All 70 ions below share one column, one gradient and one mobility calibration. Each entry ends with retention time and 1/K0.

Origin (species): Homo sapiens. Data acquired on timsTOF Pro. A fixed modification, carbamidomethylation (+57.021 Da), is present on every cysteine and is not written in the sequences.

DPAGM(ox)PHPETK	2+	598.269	12.8	0.884
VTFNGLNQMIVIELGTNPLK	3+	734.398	102.4	0.987
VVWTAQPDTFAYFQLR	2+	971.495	88.5	1.161
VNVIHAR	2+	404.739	13.0	0.792
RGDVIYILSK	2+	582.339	46.5	0.909
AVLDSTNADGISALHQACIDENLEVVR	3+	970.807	72.9	1.041
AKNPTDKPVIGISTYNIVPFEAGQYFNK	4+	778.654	79.8	1.007
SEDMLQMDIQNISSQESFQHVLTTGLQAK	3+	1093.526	91.8	1.121
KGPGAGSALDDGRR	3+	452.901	12.6	0.768
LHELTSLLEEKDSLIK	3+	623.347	63.8	0.920
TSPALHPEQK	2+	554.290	13.1	0.877
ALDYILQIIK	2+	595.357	88.8	0.932
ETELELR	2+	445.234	33.5	0.827
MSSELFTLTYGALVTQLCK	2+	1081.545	102.6	1.245
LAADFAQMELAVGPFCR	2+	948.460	88.2	1.145
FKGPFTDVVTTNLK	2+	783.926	59.9	1.072
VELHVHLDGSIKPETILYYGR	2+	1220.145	68.8	1.306
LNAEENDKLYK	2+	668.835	25.5	1.001
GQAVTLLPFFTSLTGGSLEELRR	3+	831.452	102.7	1.059
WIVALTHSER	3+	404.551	44.4	0.773
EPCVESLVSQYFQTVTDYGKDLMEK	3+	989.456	107.7	1.024
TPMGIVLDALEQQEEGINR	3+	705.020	94.1	0.921
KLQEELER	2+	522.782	20.5	0.880
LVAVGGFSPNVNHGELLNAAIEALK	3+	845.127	89.8	1.000
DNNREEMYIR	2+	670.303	28.6	0.957
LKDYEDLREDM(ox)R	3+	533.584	28.1	0.801
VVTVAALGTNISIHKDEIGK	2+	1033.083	55.0	1.326
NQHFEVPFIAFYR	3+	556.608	79.2	0.846
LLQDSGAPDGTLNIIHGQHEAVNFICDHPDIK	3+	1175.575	69.5	1.296
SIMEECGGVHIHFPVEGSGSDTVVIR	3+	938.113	68.6	1.081
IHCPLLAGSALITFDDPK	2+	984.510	76.1	1.257
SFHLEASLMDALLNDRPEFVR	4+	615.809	93.1	0.906
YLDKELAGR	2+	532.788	27.6	0.876
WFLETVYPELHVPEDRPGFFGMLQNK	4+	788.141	97.3	0.960
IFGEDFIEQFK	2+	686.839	84.2	0.987
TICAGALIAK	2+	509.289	43.2	0.862
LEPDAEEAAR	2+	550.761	25.3	0.867
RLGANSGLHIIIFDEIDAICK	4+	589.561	84.3	0.881
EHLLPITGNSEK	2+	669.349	36.4	0.952
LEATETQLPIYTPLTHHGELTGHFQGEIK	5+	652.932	66.6	0.955
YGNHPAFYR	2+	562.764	24.0	0.878
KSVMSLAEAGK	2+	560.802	29.1	0.918
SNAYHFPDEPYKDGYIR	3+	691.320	48.6	0.921
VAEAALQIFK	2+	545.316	60.8	0.887
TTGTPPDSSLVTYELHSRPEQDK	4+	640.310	47.0	0.893
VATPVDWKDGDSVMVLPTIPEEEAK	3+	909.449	80.5	1.010
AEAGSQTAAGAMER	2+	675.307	22.6	0.929
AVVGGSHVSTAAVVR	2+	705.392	30.4	1.033
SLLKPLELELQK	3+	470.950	63.9	0.774
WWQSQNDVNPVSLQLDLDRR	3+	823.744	75.4	0.994
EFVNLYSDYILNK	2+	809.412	78.4	1.092
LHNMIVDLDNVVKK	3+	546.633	55.4	0.858
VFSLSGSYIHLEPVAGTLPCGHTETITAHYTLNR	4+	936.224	75.3	1.162
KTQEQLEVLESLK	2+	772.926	52.4	1.072
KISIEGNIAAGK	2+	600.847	32.6	0.917
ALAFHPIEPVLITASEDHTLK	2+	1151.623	71.6	1.323
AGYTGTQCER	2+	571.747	13.5	0.871
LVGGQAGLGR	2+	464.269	27.3	0.809
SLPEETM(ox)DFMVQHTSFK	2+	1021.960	62.3	1.243
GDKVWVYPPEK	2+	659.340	39.6	0.953
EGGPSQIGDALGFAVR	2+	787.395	70.6	1.035
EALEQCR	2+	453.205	13.6	0.793
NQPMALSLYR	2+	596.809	52.4	0.917
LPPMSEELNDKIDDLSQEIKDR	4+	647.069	75.0	0.906
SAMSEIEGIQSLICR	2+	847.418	84.7	1.061
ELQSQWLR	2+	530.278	45.5	0.867
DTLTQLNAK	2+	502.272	33.3	0.844
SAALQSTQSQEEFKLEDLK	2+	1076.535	53.2	1.294
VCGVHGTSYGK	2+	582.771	15.4	0.915
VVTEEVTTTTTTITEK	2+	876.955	45.8	1.123